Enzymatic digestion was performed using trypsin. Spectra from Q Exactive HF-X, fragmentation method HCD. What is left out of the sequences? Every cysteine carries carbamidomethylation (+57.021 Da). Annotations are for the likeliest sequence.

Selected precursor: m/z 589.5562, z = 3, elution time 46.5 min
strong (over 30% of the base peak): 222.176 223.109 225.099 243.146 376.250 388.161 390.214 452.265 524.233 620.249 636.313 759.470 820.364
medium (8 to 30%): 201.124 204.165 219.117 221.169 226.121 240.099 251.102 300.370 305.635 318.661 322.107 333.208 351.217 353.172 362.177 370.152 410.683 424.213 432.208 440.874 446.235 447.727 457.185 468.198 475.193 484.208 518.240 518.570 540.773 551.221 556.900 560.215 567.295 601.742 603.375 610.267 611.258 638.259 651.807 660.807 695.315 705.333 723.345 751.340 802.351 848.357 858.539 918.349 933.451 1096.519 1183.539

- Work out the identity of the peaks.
  222.176 [y2 +AK[+4.0251]], 351.217 [y3 +E], 452.265 [y4 +T], 567.295 [y5 +D], 251.102 [b2 +YS], 388.161 [b3 +H], 475.193 [b4 +S], 638.259 [b5 +Y], 751.340 [b6 +L], 204.165 [y2-H2O], 333.208 [y3-H2O], 636.313 [y6-H3PO4], 318.661 [y6-H3PO4^2], 370.152 [b3-H2O], 457.185 [b4-H2O], 620.249 [b5-H2O], 820.364 [b7-H3PO4], 410.683 [b7-H3PO4^2], 468.198 [b8-H3PO4^2], 223.109 [a2], 723.345 [a6], 556.900 [precursor-H3PO4^3], 225.099 [int. SH]

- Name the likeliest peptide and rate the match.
  #1 YSHSYLS[+79.9663]DS[+79.9663]DTEAK[+4.0251], confident, 98%

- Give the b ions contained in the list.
  b2, b3, b4, b5 and b6.

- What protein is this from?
  Unconventional myosin-XVIIIa (MYO18A, Q92614), residues 2035 to 2048.

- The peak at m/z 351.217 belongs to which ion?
  m/z 351.217 is y3: the last 3 residues (EAK), charge 1+.